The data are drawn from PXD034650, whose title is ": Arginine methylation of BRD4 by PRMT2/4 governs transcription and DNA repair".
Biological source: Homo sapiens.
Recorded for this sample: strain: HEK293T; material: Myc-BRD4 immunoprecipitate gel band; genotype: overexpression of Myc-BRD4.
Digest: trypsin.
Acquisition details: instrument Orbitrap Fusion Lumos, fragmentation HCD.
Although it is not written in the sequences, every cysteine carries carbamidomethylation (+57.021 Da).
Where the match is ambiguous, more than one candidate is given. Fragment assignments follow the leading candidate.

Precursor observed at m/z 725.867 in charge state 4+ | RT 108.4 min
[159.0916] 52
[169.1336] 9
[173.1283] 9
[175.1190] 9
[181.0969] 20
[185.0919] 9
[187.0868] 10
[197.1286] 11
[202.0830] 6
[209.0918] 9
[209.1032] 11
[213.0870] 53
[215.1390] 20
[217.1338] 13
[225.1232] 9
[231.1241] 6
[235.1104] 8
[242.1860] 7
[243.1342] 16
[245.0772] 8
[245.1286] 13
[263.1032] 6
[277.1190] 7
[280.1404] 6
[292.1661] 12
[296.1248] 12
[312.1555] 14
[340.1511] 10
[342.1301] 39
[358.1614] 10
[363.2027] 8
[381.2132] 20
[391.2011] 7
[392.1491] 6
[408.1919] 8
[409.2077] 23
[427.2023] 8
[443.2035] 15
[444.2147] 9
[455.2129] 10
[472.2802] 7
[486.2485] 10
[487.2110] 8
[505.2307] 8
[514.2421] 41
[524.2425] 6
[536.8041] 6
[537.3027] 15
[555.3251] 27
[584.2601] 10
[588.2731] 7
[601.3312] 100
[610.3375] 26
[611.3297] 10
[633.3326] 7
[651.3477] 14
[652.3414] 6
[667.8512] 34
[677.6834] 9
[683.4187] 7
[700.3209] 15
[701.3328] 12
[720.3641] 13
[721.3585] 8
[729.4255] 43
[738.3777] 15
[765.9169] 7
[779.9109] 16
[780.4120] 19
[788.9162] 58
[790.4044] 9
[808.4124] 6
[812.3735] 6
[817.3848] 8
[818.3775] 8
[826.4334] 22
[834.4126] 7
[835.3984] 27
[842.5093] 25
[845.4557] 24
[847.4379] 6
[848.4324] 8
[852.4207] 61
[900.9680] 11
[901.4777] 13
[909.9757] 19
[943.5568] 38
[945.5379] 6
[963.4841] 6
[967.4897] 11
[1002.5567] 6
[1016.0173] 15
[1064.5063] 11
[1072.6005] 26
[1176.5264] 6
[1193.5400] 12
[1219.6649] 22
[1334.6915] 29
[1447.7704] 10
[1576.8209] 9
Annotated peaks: 175.12 y1 +R | 601.33 y5 | 729.43 y6 +K | 842.51 y7 +L | 943.56 y8 +T | 472.28 y8^2 | 1072.60 y9 +E | 536.80 y9^2 | 1219.66 y10 +F | 610.34 y10^2 | 1334.69 y11 +D | 667.85 y11^2 | 1447.77 y12 +I | 1576.82 y13 +E | 788.92 y13^2 | 845.46 y14^2 +I | 909.98 y15^2 +E | 1016.02 y17^2 +PD | 677.68 y17^3 | 967.49 b9 | 292.17 y5-18^2 | 779.91 y13-18^2 | 900.97 y15-18^2 | 209.09 b2-18 | 296.12 b3-18 | 409.21 b4-18 | 537.30 b5-18 | 651.35 b6-18 | 738.38 b7-18 | 852.42 b8-18 | 427.20 b8-17^2 | 1064.51 b10-18 | 1193.54 b11-18 | 185.09 int PS | 197.13 int TL-18 | 202.08 int NS | 213.09 int PD | 215.14 int TL | 225.12 int EI-18 | 242.19 int LK | 243.13 int EI | 245.08 int DE | 263.10 int DF | 277.12 int FE | 340.15 int DEI-18 | 342.13 int PDE | 358.16 int DEI | 455.21 int PDEI | 505.23 int EIDF | 584.26 int PDEIE | 780.41 y13-18^2 13C | 901.48 y15-18^2 13C
Best match: EPSLKNSNPDEIEIDFETLKPS(fo)TLR
Reliability: 0.55
Not ruled out: EPSLKNSNPDEIEIDFETLKPST(fo)LR, probability 0.35; another sequence or form, probability 0.10
Protein match: Bromodomain-containing protein 4 (BRD4, O60885)
Position in protein: 641-665
Organism: Homo sapiens